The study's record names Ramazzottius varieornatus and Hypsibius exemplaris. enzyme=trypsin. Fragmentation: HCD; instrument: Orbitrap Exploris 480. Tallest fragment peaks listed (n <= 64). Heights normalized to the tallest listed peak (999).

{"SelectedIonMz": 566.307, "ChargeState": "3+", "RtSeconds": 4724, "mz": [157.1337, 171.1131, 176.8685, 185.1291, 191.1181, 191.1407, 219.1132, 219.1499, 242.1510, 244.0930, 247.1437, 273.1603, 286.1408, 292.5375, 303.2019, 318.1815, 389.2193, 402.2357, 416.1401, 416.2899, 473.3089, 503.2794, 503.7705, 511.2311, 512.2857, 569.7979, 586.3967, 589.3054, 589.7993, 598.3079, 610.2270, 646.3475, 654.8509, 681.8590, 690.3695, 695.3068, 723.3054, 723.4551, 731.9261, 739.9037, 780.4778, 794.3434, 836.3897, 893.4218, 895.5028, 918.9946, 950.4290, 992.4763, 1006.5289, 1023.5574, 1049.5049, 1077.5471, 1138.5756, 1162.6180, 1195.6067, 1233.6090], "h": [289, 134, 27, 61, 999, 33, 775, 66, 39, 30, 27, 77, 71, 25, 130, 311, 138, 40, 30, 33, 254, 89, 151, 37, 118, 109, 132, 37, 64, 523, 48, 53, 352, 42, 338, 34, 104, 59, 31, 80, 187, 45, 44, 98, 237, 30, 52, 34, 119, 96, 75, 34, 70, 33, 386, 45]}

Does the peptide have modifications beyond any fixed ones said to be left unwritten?
None to report.

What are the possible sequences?
AFVAIGDQDGHIGLGVK - 99%

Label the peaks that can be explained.
a2 at 191.1181 | b2 at 219.1132 | y12 2+ at 598.3079 | y12 at 1195.6067 | y13 2+ at 654.8509 | y14 2+ at 690.3695 | b3 at 318.1815 | int(AI-CO) at 157.1337 | y5 at 473.3089 | y9 at 895.5028 | y8 at 780.4778 | y10-NH3 2+ at 503.7705 | b4 at 389.2193 | int(VA) at 171.1131 | y6 at 586.3967 | y3 at 303.2019 | y10-NH3 at 1006.5289 | y10 2+ at 512.2857 | y11 2+ at 569.7979 | y10 at 1023.5574 | y10-H2O 2+ at 503.2794 | y15 2+ at 739.9037 | int(IGD) at 286.1408 | y11 at 1138.5756 | int(FV-CO) at 219.1499 | y12-NH3 2+ at 589.7993 | int(AI) at 185.1291 | y7 at 723.4551 | y14-NH3 2+ at 681.8590 | int(AIG) at 242.1510 | y12-H2O 2+ at 589.3054 | y4 at 416.2899 | int(GDQD) at 416.1401 | int(DQ) at 244.0930 | int(FV) at 247.1437

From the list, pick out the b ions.
b2, b3 and b4.

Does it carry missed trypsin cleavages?
No missed sites.

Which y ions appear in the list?
y3, y4, y5, y6, y7, y8, y9, y10, y11, y12, y13, y14 and y15.

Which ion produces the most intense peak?
mz=191.1181; ion=a2; description=the first 2 residues (AF), charge 1+, minus CO